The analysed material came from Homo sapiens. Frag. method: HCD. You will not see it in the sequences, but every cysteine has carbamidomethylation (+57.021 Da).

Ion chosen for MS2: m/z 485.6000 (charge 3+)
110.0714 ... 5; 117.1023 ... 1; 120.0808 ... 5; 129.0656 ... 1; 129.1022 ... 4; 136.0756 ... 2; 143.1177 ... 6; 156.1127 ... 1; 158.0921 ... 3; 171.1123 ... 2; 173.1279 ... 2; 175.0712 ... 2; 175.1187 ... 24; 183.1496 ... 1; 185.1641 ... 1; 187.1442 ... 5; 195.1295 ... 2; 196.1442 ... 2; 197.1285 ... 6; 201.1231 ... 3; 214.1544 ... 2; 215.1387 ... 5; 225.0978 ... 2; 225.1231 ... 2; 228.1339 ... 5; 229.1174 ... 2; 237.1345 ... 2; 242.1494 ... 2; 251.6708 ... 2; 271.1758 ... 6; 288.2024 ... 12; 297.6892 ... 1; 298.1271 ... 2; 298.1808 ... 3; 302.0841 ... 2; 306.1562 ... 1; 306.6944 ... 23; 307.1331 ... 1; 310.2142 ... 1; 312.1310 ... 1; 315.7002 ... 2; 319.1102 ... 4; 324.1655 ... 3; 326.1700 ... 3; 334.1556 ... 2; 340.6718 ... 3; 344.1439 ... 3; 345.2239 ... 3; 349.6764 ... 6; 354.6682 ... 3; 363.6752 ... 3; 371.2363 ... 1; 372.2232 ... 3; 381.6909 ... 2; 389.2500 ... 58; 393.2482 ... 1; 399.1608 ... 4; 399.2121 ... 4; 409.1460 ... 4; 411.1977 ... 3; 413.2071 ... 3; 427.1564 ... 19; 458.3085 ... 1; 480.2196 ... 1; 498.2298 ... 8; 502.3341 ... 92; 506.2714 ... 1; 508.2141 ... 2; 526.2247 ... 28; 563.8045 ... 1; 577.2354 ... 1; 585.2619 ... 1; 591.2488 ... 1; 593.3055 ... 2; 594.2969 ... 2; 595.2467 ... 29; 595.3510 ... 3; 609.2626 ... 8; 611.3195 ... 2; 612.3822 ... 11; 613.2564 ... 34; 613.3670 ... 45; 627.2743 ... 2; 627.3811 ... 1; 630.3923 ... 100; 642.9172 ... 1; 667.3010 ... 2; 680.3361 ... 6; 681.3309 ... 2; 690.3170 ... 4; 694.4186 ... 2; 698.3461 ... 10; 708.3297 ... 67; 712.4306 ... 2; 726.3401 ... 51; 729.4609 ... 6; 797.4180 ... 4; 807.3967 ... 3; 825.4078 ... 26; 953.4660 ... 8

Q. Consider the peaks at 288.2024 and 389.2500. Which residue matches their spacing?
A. The interval measures 101.0476 and matches threonine (T), residue mass 101.0477.

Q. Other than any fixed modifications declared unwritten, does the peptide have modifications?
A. No modifications to list.

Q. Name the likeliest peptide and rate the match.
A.
1) DSSHVSLVQLTLR (90%)

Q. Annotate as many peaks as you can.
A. 175.1187 -> y1, 288.2024 -> y2, 389.2500 -> y3, 195.1295 -> y3^2+, 502.3341 -> y4, 251.6708 -> y4^2+, 630.3923 -> y5, 315.7002 -> y5^2+, 729.4609 -> y6, 427.1564 -> b4, 526.2247 -> b5, 613.2564 -> b6, 307.1331 -> b6^2+, 726.3401 -> b7, 363.6752 -> b7^2+, 825.4078 -> b8, 413.2071 -> b8^2+, 953.4660 -> b9, 158.0921 -> y1-NH3, 271.1758 -> y2-NH3, 371.2363 -> y3-H2O, 372.2232 -> y3-NH3, 612.3822 -> y5-H2O, 613.3670 -> y5-NH3, 306.6944 -> y5-H2O^2+, 712.4306 -> y6-NH3, 409.1460 -> b4-H2O, 508.2141 -> b5-H2O, 595.2467 -> b6-H2O, 298.1271 -> b6-H2O^2+, 708.3297 -> b7-H2O, 354.6682 -> b7-H2O^2+, 807.3967 -> b8-H2O, 175.0712 -> a2, 399.1608 -> a4, 498.2298 -> a5, 585.2619 -> a6, 698.3461 -> a7, 797.4180 -> a8, 173.1279 -> int(SL-CO), 187.1442 -> int(LT-CO), 197.1285 -> int(LT-H2O), 201.1231 -> int(SL), 214.1544 -> int(QL-CO), 215.1387 -> int(LT), 225.0978 -> int(SH), 228.1339 -> int(VQ), 237.1345 -> int(HV), 242.1494 -> int(QL), 306.1562 -> int(SHV-H2O), 312.1310 -> int(SSH), 324.1655 -> int(SHV), 411.1977 -> int(SSHV), 110.0714 -> immonium H